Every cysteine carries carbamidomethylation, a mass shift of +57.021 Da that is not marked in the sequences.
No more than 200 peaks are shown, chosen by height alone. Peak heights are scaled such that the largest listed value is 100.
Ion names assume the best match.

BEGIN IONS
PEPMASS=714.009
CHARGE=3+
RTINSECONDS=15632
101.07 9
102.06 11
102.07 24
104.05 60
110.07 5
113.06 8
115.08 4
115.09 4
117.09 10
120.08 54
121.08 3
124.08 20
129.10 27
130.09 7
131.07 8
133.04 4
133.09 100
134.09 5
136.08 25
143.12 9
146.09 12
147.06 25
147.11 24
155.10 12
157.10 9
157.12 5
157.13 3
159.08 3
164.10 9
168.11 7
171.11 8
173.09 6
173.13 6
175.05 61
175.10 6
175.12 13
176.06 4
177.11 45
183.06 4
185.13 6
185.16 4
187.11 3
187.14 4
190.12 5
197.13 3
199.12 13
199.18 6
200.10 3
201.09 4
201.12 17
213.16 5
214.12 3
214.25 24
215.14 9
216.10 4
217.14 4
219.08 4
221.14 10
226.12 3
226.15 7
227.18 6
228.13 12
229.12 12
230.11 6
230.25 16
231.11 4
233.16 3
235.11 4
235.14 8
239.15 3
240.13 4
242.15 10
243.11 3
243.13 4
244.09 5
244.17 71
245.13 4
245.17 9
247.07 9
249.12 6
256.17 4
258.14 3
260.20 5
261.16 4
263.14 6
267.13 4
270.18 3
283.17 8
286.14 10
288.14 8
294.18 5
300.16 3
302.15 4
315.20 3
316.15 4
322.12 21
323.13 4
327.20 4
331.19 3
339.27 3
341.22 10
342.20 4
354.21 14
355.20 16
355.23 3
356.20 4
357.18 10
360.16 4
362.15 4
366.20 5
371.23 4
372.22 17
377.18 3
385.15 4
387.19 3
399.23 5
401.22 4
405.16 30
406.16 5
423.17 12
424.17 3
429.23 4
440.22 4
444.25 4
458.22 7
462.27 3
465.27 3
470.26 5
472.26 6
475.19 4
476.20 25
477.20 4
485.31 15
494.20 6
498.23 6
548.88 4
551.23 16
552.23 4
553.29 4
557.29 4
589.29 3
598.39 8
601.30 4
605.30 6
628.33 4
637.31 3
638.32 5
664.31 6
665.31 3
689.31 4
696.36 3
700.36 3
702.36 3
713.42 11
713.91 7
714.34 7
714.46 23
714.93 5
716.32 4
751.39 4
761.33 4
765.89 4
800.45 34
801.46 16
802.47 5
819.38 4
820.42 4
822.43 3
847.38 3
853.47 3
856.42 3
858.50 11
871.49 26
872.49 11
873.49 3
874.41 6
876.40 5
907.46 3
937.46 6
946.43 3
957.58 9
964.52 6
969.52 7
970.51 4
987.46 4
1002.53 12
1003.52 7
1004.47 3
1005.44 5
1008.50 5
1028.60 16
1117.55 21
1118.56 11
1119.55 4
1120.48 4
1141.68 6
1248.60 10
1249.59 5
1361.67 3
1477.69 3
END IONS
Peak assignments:
y2	244.17
b1	175.05
Imm-M	104.05
Imm-F	120.08
y7	800.45
b3-H2O	405.16
y1-H2O	129.10
y8	871.49
b4-H2O	476.20
a1	147.06
y1	147.11
b2	322.12
y10	1117.55
y3	372.22
int. ID-CO	201.12
y3-NH3	355.20
y7+i	801.46
b5	551.23
y4	485.31
y3-H2O	354.21
y9	1002.53
b3	423.17
int. ID	229.12
y10+i	1118.56
y8+i	872.49
int. LQ	242.15
int. GID	286.14
y11	1248.60
int. AGID	357.18
int. MD	247.07
Imm-Q	101.07
int. GI-CO	143.12
y2+i	245.17
y5	598.39
int. GI	171.11
y2-H2O	226.15
y1-NH3	130.09
int. FT	249.12
int. TA	173.09
b8-H2O	874.41
b4	494.20
int. IL	227.18
int. IL-CO	199.18
b6	664.31
int. TAG	230.11
b3-H2O+i	406.16
y11+i	1249.59
int. DILQ	470.26
int. SDIL	429.23
b4-H2O+i	477.20
int. MD-CO	219.08
b2+i	323.13
int. FT-H2O	231.11
b1+i	176.06
int. IDL	342.20
int. SDI	316.15
b10-H2O	1120.48
y3-NH3+i	356.20
int. LM-CO	217.14
int. LM	245.13
int. DLMD	475.19
b5+i	552.23
int. DLM	360.16
b7-H2O	761.33
y8+2i	873.49
int. AS	159.08
int. ASDI	387.19
y12	1361.67
int. ILQ	355.23
b3+i	424.17
b6+i	665.31
Imm-F+i	121.08
int. QP	226.12
Candidate peptides:
1. [+43.0058]-MFTAGIDLMDMASDILQPK (very high)
Mods: carbamylation on the N-terminus | Molecular formula: C92H150N22O30S3 | Monoisotopic mass: 2139.0050 Da | Protein: Delta(3,5)-Delta(2,4)-dienoyl-CoA isomerase, mitochondrial (ECH1, Q13011) | Position in protein: 113-131 | Taxon: Homo sapiens | Measured neutral mass: 2139.005 Da | Residues whose order the peaks leave open: S13-D14

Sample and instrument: The sample material stems from Homo sapiens. The sample: material: cell line; strain: 59M. Digestion of the proteins employed trypsin. Fragmentation method: HCD.